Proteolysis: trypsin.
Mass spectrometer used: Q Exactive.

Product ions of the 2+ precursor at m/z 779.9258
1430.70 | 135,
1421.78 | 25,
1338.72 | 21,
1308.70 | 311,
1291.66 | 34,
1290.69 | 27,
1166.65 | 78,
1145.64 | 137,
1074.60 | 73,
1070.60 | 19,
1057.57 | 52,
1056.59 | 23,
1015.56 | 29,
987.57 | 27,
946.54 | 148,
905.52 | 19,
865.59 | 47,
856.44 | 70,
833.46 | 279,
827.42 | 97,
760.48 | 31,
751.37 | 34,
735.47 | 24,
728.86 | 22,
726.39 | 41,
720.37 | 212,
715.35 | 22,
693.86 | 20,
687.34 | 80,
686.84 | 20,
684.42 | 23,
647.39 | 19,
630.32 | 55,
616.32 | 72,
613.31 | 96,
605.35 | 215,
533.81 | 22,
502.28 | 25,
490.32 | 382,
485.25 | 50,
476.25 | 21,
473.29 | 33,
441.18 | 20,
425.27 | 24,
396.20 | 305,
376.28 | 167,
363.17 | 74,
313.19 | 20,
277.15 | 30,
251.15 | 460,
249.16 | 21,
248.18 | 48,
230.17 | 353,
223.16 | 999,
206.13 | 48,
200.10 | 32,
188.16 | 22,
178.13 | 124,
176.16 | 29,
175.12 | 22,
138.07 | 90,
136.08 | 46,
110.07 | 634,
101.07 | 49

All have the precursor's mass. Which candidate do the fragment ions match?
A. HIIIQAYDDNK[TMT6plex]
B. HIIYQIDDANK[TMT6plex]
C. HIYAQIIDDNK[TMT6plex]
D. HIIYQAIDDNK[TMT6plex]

C fits best.

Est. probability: 99%
Fragment matches:
- y1, 376.28
- y2, 490.32
- y3, 605.35
- y4, 720.37
- y5, 833.46
- y6, 946.54
- y7, 1074.60
- y8, 1145.64
- y9, 1308.70
- y10, 1421.78
- b2, 251.15
- b4, 485.25
- b5, 613.31
- b6, 726.39
- y2-17, 473.29
- y7-18, 1056.59
- y7-17, 1057.57
- y9-18, 1290.69
- y9-17, 1291.66
- b3-18, 396.20
- a2, 223.16
- int AQ, 200.10
- int IY-28, 249.16
- int IY, 277.15
- int AQI, 313.19
- int YAQ, 363.17
- int IYAQ, 476.25
- imm Q, 101.07
- imm H, 110.07
- imm Y, 136.08
- intact tag, 230.17